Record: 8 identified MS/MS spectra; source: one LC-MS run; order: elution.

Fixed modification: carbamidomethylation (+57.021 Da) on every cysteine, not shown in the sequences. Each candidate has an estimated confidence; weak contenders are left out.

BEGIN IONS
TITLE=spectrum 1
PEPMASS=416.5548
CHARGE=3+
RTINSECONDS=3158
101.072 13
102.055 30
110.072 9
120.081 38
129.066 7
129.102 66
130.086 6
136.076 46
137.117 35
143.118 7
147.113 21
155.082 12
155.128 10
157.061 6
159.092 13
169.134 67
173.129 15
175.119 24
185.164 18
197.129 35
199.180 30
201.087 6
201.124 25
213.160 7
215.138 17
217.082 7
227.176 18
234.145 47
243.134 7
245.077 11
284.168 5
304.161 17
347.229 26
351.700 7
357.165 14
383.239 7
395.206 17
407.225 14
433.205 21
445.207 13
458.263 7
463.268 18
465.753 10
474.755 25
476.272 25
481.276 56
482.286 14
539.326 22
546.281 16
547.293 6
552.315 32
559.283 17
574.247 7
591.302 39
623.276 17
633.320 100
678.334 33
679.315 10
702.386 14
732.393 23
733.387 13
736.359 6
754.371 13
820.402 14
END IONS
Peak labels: 147.113 is y1 +K; 234.145 is y2 +S; 347.229 is y3 +L; 476.272 is y4 +E; 591.302 is y5 +D; 678.334 is y6 +S; 820.402 is y8 +AA; 474.755 is y9(2+) +K; 201.087 is b2 +EA; 129.102 is y1-H2O; 130.086 is y1-NH3; 458.263 is y4-H2O; 465.753 is y9-H2O(2+); 481.276 is b5-H2O; 552.315 is b6-H2O; 754.371 is b8-H2O; 102.055 is a1
Best candidate: EAVKAASDELSK
Reliability: confident, 99%
Runners-up: n/a
Measured neutral mass: 1246.643 Da

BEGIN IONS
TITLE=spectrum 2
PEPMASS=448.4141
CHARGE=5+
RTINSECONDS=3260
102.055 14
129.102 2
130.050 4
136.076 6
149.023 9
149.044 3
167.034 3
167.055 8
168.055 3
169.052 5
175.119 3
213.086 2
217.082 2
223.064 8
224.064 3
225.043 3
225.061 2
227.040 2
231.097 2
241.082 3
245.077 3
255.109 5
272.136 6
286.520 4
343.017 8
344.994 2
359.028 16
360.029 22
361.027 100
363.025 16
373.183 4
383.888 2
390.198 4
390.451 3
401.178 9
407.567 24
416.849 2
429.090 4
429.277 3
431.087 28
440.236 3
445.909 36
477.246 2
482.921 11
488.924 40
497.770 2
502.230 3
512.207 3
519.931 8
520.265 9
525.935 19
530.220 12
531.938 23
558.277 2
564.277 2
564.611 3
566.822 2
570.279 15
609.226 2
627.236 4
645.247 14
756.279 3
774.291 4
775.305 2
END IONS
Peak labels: 175.119 is y1 +R; 429.277 is y6(2+); 286.520 is y6(3+); 383.888 is y8(3+) +YE; 407.567 is y9(3+) +A; 445.909 is y10(3+) +D; 488.924 is y11(3+) +E; 531.938 is y12(3+) +E; 570.279 is y13(3+) +D; 272.136 is b2 +DR; 401.178 is b3 +E; 530.220 is b4 +E; 645.247 is b5 +D; 774.291 is b6 +E; 255.109 is b2-NH3; 512.207 is b4-H2O; 627.236 is b5-H2O; 756.279 is b6-H2O; 373.183 is a3; 502.230 is a4; 102.055 is E immonium; 136.076 is Y immonium
Best candidate: DREEDEEDAYERRKLER
Reliability: confident, 99%
Runners-up: n/a
Measured neutral mass: 2237.034 Da

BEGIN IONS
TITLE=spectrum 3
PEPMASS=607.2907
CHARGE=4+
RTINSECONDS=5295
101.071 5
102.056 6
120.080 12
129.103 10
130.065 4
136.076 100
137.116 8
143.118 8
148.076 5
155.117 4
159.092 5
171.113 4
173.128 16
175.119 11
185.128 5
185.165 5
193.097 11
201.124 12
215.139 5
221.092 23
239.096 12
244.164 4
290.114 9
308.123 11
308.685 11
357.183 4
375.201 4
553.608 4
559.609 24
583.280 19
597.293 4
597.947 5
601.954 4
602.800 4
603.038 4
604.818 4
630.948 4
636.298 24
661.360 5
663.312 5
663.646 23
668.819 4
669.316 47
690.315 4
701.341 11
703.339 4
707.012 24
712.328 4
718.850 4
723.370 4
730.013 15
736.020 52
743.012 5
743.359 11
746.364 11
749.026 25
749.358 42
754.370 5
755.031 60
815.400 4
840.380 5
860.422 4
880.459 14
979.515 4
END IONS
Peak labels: 175.119 is y1 +R; 244.164 is y3(2+) +RR; 308.685 is y4(2+) +E; 559.609 is y13(3+); 597.947 is y14(3+) +D; 636.298 is y15(3+) +D; 669.316 is y16(3+) +V; 707.012 is y17(3+) +I; 736.020 is y18(3+) +S; 755.031 is y19(3+) +G; 221.092 is b2 +YG; 308.123 is b3 +S; 290.114 is b3-H2O; 193.097 is a2; 603.038 is precursor-NH3(4+); 173.128 is SI-CO internal; 201.124 is SI internal; 102.056 is E immonium; 136.076 is Y immonium
Best candidate: YGSIVDDERLSAEEMDERRR
Reliability: confident, 99%
Runners-up: n/a
Measured neutral mass: 2425.134 Da

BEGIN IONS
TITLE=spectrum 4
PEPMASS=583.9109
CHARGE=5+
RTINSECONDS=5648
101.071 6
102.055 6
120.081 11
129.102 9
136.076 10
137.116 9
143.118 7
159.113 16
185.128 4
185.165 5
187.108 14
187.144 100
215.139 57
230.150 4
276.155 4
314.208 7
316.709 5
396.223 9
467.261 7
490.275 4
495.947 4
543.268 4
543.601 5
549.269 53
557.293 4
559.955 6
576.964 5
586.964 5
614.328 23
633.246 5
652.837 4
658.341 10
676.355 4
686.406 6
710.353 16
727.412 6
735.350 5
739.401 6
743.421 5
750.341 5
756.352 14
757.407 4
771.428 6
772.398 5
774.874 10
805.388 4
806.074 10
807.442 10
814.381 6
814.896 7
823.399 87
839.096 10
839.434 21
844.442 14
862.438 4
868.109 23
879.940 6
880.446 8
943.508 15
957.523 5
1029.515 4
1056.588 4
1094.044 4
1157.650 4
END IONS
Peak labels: 276.155 is y2 +EK; 652.837 is y10(2+); 710.353 is y11(2+) +D; 774.874 is y12(2+) +E; 823.399 is y13(2+) +P; 549.269 is y13(3+); 879.940 is y14(2+) +L; 586.964 is y14(3+); 1029.515 is y17(2+) +GLE; 1094.044 is y18(2+) +E; 772.398 is y19(3+) +K; 806.074 is y20(3+) +T; 839.096 is y21(3+) +V; 868.109 is y22(3+) +S; 215.139 is b2 +TL; 314.208 is b3 +V; 1157.650 is b11; 129.102 is y1-H2O; 862.438 is b16-NH3(2+); 187.144 is a2; 159.113 is VS-CO internal; 187.108 is VS internal; 230.150 is TK internal; 101.071 is Q immonium; 102.055 is E immonium; 839.434 is y21(3+) 13C; 880.446 is y14(2+) 13C
Best candidate: TLVSVTKEGLELPEDEEEKKKQEEK
Reliability: confident, 99%
Runners-up: n/a
Measured neutral mass: 2914.518 Da

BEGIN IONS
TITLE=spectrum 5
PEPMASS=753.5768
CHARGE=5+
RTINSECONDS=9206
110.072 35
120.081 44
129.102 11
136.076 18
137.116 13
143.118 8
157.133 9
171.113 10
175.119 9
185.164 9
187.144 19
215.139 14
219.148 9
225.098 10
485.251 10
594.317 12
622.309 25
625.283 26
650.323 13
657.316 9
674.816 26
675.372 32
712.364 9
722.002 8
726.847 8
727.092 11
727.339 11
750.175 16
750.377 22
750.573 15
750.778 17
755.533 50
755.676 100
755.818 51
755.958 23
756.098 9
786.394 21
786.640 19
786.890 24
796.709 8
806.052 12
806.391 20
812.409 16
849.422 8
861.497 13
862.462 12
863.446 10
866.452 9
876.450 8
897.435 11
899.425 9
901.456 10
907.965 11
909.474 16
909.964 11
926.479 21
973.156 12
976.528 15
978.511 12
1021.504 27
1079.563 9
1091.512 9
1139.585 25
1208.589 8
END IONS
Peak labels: 175.119 is y1 +R; 861.497 is y7; 976.528 is y8 +D; 1139.585 is y9 +Y; 675.372 is y11(2+) +PL; 909.474 is y15(2+); 225.098 is b2 +HS; 485.251 is b4 +LF; 622.309 is b5 +H; 625.283 is b11(2+); 674.816 is b12(2+) +V; 594.317 is a5; 750.175 is precursor-NH3(5+); 110.072 is H immonium; 120.081 is F immonium; 136.076 is Y immonium; 750.377 is precursor-NH3(5+) 13C; 750.573 is precursor-NH3(5+) 13C2; 750.778 is precursor-NH3(5+) 13C3
Best candidate: HSLFHPEDTGQVFQVSHSFPHPLYDMSLLKNR
Reliability: fairly confident, 90%
Runners-up: n/a
Measured neutral mass: 3762.848 Da

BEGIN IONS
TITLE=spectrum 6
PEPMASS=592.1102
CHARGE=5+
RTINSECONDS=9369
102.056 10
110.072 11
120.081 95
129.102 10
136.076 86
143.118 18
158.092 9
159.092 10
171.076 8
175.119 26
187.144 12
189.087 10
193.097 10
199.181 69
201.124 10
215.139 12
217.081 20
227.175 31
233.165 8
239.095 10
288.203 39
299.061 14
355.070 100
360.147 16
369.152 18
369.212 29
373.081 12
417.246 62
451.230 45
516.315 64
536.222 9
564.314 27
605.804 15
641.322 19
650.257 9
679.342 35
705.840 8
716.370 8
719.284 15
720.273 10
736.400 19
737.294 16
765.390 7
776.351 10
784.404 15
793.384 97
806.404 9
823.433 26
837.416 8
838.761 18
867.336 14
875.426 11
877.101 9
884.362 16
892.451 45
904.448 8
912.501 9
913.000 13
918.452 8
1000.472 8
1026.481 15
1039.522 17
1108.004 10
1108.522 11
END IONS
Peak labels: 175.119 is y1 +R; 288.203 is y2 +L; 417.246 is y3 +E; 516.315 is y4 +V; 736.400 is y6 +GY; 823.433 is y7 +S; 912.501 is y15(2+); 716.370 is y18(3+) +EGH; 765.390 is y19(3+) +F; 784.404 is y20(3+) +G; 838.761 is y21(3+) +Y; 877.101 is y22(3+) +D; 227.175 is b2 +IL; 158.092 is y1-NH3; 806.404 is y7-NH3; 199.181 is a2; 187.144 is LT-CO internal; 189.087 is TD-CO internal; 201.124 is LS internal; 215.139 is LT internal; 217.081 is TD internal; 102.056 is E immonium; 110.072 is H immonium; 120.081 is F immonium; 136.076 is Y immonium; 913.000 is y15(2+) 13C
Best candidate: ILTDYGFEGHPFRKDFPLSGYVELR
Reliability: confident, 99%
Runners-up: n/a
Measured neutral mass: 2955.515 Da

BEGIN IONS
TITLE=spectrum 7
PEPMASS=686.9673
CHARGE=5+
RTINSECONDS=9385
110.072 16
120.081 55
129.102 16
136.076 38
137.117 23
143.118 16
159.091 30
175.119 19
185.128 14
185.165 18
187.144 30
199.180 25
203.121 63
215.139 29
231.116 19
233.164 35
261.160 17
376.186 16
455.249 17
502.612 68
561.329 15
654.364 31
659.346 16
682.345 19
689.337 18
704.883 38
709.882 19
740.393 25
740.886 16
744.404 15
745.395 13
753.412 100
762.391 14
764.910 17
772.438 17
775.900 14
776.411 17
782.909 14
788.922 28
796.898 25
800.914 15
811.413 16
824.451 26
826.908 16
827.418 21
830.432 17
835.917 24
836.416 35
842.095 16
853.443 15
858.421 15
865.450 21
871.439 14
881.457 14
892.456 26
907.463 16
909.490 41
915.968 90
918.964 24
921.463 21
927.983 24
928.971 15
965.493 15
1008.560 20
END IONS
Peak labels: 175.119 is y1 +R; 659.346 is y5; 772.438 is y6 +L; 909.490 is y7 +H; 455.249 is y7(2+); 1008.560 is y8 +V; 561.329 is y9(2+) +L; 654.364 is y10(2+) +W; 704.883 is y11(2+) +T; 753.412 is y12(2+) +P; 502.612 is y12(3+); 824.451 is y14(2+) +AA; 261.160 is b2 +LF; 376.186 is b3 +D; 835.917 is b14(2+); 892.456 is b15(2+) +L; 927.983 is b16(2+) +A; 744.404 is y12-H2O(2+); 826.908 is b14-H2O(2+); 918.964 is b16-H2O(2+); 233.164 is a2; 185.128 is LA internal; 110.072 is H immonium; 120.081 is F immonium; 159.091 is W immonium; 836.416 is b14(2+) 13C
Best candidate: LFDPQLKEKPEEESLAAPTWLVHLQQVER
Reliability: confident, 99%
Runners-up: n/a
Measured neutral mass: 3429.800 Da

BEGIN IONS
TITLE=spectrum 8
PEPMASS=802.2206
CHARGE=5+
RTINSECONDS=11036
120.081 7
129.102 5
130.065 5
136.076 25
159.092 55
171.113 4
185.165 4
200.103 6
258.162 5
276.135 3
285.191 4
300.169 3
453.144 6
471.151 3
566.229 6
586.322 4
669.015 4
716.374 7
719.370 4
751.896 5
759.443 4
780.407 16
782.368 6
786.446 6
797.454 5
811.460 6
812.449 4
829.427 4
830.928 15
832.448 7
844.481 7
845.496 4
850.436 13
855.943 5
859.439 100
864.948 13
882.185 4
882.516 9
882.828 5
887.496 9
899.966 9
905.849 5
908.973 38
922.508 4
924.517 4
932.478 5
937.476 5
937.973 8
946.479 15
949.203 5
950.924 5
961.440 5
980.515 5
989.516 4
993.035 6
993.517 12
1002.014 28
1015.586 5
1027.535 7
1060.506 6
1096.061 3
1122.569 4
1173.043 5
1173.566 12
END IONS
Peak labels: 786.446 is y7; 887.496 is y8 +T; 1015.586 is y9 +K; 716.374 is y13(2+); 751.896 is y14(2+) +A; 780.407 is y15(2+) +G; 830.928 is y16(2+) +T; 859.439 is y17(2+) +G; 908.973 is y18(2+) +V; 1002.014 is y19(2+) +W; 200.103 is b3 +AGA; 961.440 is b10; 1060.506 is b11 +V; 829.427 is b17(2+); 864.948 is b18(2+) +A; 946.479 is b19(2+) +Y; 1096.061 is b21(2+) +LW; 850.436 is y17-H2O(2+); 899.966 is y18-H2O(2+); 855.943 is b18-H2O(2+); 937.476 is b19-H2O(2+); 937.973 is b19-NH3(2+); 300.169 is LW internal; 120.081 is F immonium; 136.076 is Y immonium; 159.092 is W immonium
Best candidate: AGALNSNDAFVLKTPSAAYLWVGTGASEAEKTGAQELLR
Reliability: fairly confident, 90%
Runners-up: n/a
Measured neutral mass: 4006.067 Da

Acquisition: Origin (species): Homo sapiens. Recorded for this sample: material: FFPE prostate tissue; extract: whole cell protein extract; method: super-SILAC spike-in, SAX fractionation, Q Exactive. Cleavage enzyme: trypsin. The data were collected using HCD fragmentation.